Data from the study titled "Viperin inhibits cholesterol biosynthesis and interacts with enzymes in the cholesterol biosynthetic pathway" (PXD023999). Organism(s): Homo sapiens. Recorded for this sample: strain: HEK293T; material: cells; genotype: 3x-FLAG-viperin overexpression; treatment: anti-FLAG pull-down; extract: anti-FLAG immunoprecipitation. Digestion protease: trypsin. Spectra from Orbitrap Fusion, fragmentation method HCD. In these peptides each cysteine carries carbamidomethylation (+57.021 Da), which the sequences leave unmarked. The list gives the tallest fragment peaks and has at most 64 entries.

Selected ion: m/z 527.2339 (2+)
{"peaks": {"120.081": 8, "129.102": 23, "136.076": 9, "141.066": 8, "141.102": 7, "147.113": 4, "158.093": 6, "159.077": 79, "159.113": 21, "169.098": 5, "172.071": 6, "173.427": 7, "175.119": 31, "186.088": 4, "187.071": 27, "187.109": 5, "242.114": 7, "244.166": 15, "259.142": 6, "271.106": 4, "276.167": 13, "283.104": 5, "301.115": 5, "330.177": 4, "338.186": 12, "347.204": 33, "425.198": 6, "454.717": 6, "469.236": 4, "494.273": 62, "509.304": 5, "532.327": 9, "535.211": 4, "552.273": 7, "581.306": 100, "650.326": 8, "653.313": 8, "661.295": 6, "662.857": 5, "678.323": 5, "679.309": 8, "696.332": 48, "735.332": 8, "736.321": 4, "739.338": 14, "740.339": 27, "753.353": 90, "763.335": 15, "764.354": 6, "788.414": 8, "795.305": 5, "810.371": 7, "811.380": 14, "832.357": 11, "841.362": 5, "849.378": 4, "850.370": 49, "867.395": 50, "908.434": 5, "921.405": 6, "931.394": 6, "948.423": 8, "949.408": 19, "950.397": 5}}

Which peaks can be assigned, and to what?
581.306 -> y5+; 753.353 -> y7+; 159.077 -> a2+; 494.273 -> y4+; 867.395 -> y8+; 850.370 -> y8-NH3+; 696.332 -> y6+; 347.204 -> y3+; 175.119 -> y1+; 187.071 -> b2+; 276.167 -> y2+; 120.081 -> imm(F); 679.309 -> y6-NH3+; 172.071 -> internal-NG; 259.142 -> y2-NH3+; 921.405 -> y9-NH3+; 425.198 -> y8-H2O++; 158.093 -> y1-NH3+; 678.323 -> y6-H2O+; 283.104 -> b3-H2O+; 301.115 -> b3+; 849.378 -> y8-H2O+; 186.088 -> internal-AN; 330.177 -> y3-NH3+; 736.321 -> y7-NH3+

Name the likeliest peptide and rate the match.
DANGN[Deamidated]SFATR
Estimated confidence: 99%
Runners-up: none close

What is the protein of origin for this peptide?
Small ribosomal subunit protein eS4, X isoform (RPS4X, P62701), residues 212 to 221; number of other genes with the same peptide: 2.